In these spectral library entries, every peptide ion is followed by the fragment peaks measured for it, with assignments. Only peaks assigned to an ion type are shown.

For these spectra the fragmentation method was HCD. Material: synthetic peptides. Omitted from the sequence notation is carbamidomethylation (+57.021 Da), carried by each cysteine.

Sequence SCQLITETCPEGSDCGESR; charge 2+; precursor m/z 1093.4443
101.071 22 Imm-Q
214.154 7 internal QL-CO
242.149 10 internal QL
248.070 33 b2
262.150 20 y2
289.096 11 internal CQ
355.234 5 internal QLI
376.128 87 b3
402.180 10 internal CQL
448.214 6 y4
461.217 18 a4
471.200 7 b4-H2O
472.186 8 b4-NH3
489.212 88 b4
584.287 5 b5-H2O
602.295 19 b5
608.245 40 y5
685.335 5 b6-H2O
703.351 6 b6
723.271 10 y6
810.305 7 y7
867.326 31 y8
1253.452 46 y11
1354.498 64 y12
1465.536 5 y13-H2O
1483.536 30 y13
1584.590 100 y14
1697.682 35 y15
1810.765 9 y16
ID confidence: 0.99

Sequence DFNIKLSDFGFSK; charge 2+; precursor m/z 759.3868
120.080 17 Imm-F
129.101 26 y1-H2O
147.112 25 y1
234.144 41 y2
235.106 24 a2
263.101 22 b2
349.148 11 a3
377.145 96 b3
438.234 12 y4
462.231 24 a4
490.226 31 b4
571.310 13 y10^2+
585.302 71 y5
628.336 49 y11^2+
700.325 19 y6
701.875 67 y12^2+
731.395 30 b6
750.388 75 prec-H2O^2+
750.877 97 prec-NH3^2+
787.365 51 y7
900.445 100 y8
933.465 33 b8
1028.546 95 y9
1137.549 13 b10
1141.609 29 y10
ID confidence: 0.99

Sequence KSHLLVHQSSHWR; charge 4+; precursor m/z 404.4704
110.071 100 Imm-H
175.119 40 y1
225.098 28 internal SH
237.133 14 internal VH
251.150 11 internal HL
266.123 11 internal HQ
313.153 11 y7^3+
338.180 16 internal SHL
353.191 11 b3
361.198 34 y2
392.181 20 y6-NH3^2+
449.248 17 b4-NH3
469.223 50 y7^2+
498.257 13 y3
575.301 14 y9^2+
585.290 17 y4
631.839 16 y10^2+
672.323 33 y5
800.376 50 y6
937.440 12 y7
ID confidence: 0.99